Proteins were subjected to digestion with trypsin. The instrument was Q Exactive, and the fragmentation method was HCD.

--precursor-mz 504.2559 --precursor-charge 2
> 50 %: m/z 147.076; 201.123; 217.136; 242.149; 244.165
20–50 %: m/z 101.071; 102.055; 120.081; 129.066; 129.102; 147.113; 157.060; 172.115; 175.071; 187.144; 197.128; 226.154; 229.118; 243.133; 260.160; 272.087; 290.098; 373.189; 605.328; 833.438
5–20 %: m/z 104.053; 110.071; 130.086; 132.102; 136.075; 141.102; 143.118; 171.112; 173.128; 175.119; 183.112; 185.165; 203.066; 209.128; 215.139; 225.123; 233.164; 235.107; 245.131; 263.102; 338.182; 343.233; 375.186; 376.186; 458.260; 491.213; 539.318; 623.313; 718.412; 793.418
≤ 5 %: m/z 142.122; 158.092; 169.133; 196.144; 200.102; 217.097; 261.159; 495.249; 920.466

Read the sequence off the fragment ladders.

Charge 2+ and m/z 504.2559 put the neutral mass of the precursor at 1006.497 Da.

y ladder as read from the C-terminus, with water plus a proton (19.018) as the base:
y1 147.113: +128.095 = K
y2 244.165: +97.052 = P
y3 343.233: +99.068 = V
y4 458.260: +115.027 = D
y5 605.328: +147.068 = F
y6 718.412: +113.084 = L/I
y7 833.438: +115.026 = D
y8 920.466: +87.028 = S
From the final y ion to the full peptide (MH+): 87.04 = S

Beginning at a proton (1.007), read the b ions from the N-terminus:
b2 175.071: +174.064 = possibly S + S
b3 290.098: +115.027 = D

Match: SSDIFDVPK, calculated mass 1006.497 Da. The mass differences alone cannot distinguish L from I.

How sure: 99%
Peaks accounted for:
244.165,y2
147.076,a2
120.081,imm. F
605.328,y5
157.060,b2-H2O
833.438,y7
129.102,y1-H2O
175.071,b2
272.087,b3-H2O
147.113,y1
290.098,b3
226.154,y2-H2O
718.412,y6
130.086,y1-NH3
376.186,int. DIF
343.233,y3
491.213,int. DIFD
458.260,y4
920.466,y8
495.249,prec-H2O^2